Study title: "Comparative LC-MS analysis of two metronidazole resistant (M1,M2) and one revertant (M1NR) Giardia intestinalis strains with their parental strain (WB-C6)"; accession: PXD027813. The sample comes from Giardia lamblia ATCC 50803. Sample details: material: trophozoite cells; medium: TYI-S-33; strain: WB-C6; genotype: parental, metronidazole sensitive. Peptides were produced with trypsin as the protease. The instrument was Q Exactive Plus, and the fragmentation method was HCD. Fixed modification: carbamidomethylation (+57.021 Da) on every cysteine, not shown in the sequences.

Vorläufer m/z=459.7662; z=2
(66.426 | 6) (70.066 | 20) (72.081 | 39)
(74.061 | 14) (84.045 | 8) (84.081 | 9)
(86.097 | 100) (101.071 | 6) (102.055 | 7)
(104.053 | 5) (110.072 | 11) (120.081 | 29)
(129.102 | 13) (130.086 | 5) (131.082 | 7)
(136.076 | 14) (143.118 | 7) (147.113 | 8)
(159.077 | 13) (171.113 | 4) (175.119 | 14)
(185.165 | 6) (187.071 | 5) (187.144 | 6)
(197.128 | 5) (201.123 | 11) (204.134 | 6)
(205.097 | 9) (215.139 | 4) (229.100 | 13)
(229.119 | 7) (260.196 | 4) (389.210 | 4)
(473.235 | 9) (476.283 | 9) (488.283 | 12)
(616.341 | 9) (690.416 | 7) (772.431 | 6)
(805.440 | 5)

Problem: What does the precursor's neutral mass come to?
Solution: The neutral mass is 917.518 Da, from (m/z − 1.00728) × 2.

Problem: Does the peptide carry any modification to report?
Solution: None.

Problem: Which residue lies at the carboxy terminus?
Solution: The residue is lysine (K).

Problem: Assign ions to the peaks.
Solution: 72.081 imm V, 74.061 a1, 84.081 imm K-NH3, 86.097 imm L/I, 129.102 y1-H2O, 130.086 y1-NH3, 147.113 y1, 187.144 a2, 197.128 b2-H2O, 201.123 int IS, 215.139 b2, 260.196 y2, 473.235 b5

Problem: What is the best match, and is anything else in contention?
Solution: TISNGVSIK
Chance of being right: 98%

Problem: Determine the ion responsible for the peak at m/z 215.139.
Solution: The peak at m/z 215.139 is the ion b2, which here means the first 2 residues (TI), charge 1+.

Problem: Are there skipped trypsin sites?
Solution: The peptide contains none.

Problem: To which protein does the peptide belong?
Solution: Sec7-like guanine nucleotide exchange factor (GSB_150933, V6U3Q6, Giardia intestinalis), residues 988 to 996.